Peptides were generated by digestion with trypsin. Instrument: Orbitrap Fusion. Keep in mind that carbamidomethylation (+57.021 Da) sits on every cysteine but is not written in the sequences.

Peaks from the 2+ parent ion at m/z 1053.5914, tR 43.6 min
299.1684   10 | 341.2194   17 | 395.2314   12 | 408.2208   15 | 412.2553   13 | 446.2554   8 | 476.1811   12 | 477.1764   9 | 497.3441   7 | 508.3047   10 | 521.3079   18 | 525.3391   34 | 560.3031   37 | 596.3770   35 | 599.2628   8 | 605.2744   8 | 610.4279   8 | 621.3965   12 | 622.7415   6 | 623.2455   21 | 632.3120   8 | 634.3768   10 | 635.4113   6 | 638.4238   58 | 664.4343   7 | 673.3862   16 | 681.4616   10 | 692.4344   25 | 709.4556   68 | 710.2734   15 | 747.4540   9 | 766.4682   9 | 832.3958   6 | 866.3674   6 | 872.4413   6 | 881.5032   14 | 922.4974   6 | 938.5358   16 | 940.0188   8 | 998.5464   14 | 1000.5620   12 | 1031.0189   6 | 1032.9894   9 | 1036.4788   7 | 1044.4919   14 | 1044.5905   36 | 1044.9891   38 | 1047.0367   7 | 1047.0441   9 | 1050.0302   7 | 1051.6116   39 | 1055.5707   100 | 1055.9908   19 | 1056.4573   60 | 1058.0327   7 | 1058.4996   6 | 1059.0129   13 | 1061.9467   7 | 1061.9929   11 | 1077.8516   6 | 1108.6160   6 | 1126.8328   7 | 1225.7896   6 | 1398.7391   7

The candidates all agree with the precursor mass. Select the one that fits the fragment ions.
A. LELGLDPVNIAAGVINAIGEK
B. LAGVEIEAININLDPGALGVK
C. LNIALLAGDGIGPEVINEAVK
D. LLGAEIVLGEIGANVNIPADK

C

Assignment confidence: high
Fragment ions:
1055.57 → y10
709.46 → b7
638.42 → b6
1051.61 → b11
560.30 → y5
1044.59 → precursor-H2O(2+)
525.34 → b5
692.43 → b7-NH3
341.22 → b3
673.39 → y6
938.54 → b10
881.50 → b9
998.55 → y9
412.26 → b4
395.23 → b4-NH3
621.40 → b6-NH3
508.30 → b5-NH3
681.46 → a7
299.17 → internal-NIA
766.47 → b8
610.43 → a6
446.26 → y4
940.02 → y19(2+)
497.34 → a5
1108.62 → b12